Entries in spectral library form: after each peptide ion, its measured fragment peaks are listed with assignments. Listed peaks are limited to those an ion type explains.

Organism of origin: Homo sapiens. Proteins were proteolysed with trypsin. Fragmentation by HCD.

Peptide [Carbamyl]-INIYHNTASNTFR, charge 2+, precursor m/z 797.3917
129.102	23	a1
136.076	8	imm(Y)
157.097	30	b1
157.108	4	y1-H2O
175.119	15	y1
200.139	13	int. NI-CO
228.134	45	int. NI
252.109	8	int. HN
271.140	83	b2
273.135	7	int. YH-CO
301.130	15	int. YH
322.188	4	y2
356.229	13	a3
384.224	27	b3
423.234	4	y3
515.248	6	y9-H2O 2+
515.739	7	y9-NH3 2+
524.252	37	y9 2+
537.277	5	y4
597.269	5	y10-NH3 2+
605.784	18	y10 2+
624.309	10	y5
662.327	7	y11 2+
695.348	21	y6
710.834	5	y12-NH3 2+
719.346	13	y12 2+
892.422	5	y8-H2O
893.411	11	y8-NH3
910.438	94	y8
1030.475	9	y9-NH3
1047.496	100	y9
1193.532	7	y10-NH3
1210.560	86	y10
1323.647	11	y11
1324.652	16	y11 iso1
Estimated confidence: firm, 99%

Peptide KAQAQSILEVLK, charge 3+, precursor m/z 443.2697
101.072	14	imm(Q)
129.103	35	y1-H2O
130.087	17	y1-NH3
147.113	33	y1
173.129	17	int. SI-CO
183.113	6	b2-NH3
185.165	6	int. VL-CO
191.118	8	b4-H2O 2+
199.181	8	int. IL-CO
200.103	14	int. AQ
200.140	10	b2
201.124	14	int. SI
213.160	5	int. VL
215.139	12	int. LE-CO
227.175	6	int. IL
229.119	9	int. EV
242.186	6	y2-H2O
243.134	45	int. LE
260.197	43	y2
264.151	6	b5 2+
271.139	6	int. AQA
298.661	14	b6-H2O 2+
301.201	5	y5 2+
310.188	6	b3-H2O
311.172	8	b3-NH3
314.208	5	int. SIL
328.164	5	int. QAQ
328.198	18	b3
342.203	39	int. LEV
356.218	5	int. ILE
359.265	31	y3
382.209	8	b4-NH3
399.235	30	b4
455.286	6	int. ILEV
470.299	13	y4-H2O
488.308	39	y4
510.267	7	b5-NH3
527.294	16	b5
596.315	25	b6-H2O
597.302	11	b6-NH3
601.392	100	y5
614.326	32	b6
710.388	10	b7-NH3
714.476	13	y6
727.410	9	b7
801.508	23	y7
Estimated confidence: firm, 99%

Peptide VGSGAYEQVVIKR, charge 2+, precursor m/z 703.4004
129.103	3	a2
136.077	7	imm(Y)
157.098	5	b2
175.120	32	y1
244.129	3	b3
273.121	21	int. GSGA
283.143	5	b4-H2O
303.216	25	y2
344.197	13	a5
354.180	8	b5-H2O
372.193	8	b5
416.300	38	y3
436.272	5	y7 2+
515.369	43	y4
517.245	8	b6-H2O
517.807	17	y8 2+
553.322	16	y9 2+
581.834	33	y10 2+
614.441	32	y5
616.345	6	b12 2+
625.353	53	y11 2+
646.294	7	b7-H2O
653.865	70	y12 2+
694.397	44	prec-H2O 2+
694.888	15	prec-NH3 2+
742.503	58	y6
792.361	7	b8
871.545	96	y7
990.484	4	b10
1034.606	100	y8
1105.648	28	y9
1162.673	8	y10
1249.694	6	y11
1306.740	8	y12
Estimated confidence: firm, 99%

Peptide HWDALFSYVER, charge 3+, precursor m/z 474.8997
110.072	7	imm(H)
120.081	80	imm(F)
136.076	19	imm(Y)
175.119	14	y1
207.113	3	int. FS-CO
235.108	3	int. FS
283.651	5	y4 2+
304.162	15	y2
324.145	8	b2
403.232	44	y3
421.169	5	b3-H2O
429.198	6	b7 2+
439.175	5	b3
468.895	8	prec-H2O 3+
510.212	51	b4
566.295	47	y4
595.297	13	a5
623.294	83	b5
653.328	100	y5
770.359	17	b6
800.399	26	y6
839.378	6	b7-H2O
Estimated confidence: firm, 99%

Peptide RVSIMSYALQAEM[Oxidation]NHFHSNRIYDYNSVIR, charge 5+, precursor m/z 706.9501
136.076	82	imm(Y)
157.134	9	int. AL-CO
175.119	9	y1
185.129	5	int. AL
223.108	8	int. SY-CO
242.151	13	int. LQ
251.103	5	int. SY
313.188	5	int. ALQ
328.682	9	b6-H2O 2+
337.688	5	b6 2+
410.214	18	b7-H2O 2+
419.220	7	b7 2+
428.298	6	a4
454.738	19	b8 2+
456.294	27	b4
587.336	27	b5
656.357	46	b6-H2O
674.368	67	b6
728.015	8	y17 3+
750.381	19	y12 2+
751.408	28	y6
771.029	17	y18 3+
794.710	73	y19 3+
818.916	20	y13 2+
875.089	43	y21 3+
880.479	15	a8
892.451	17	y14 2+
898.769	24	y22 3+
908.468	100	b8
960.979	6	y15 2+
961.479	8	y15 2+ iso1
993.561	5	a9
1018.006	6	y16 2+
1021.553	17	b9
Estimated confidence: firm, 99%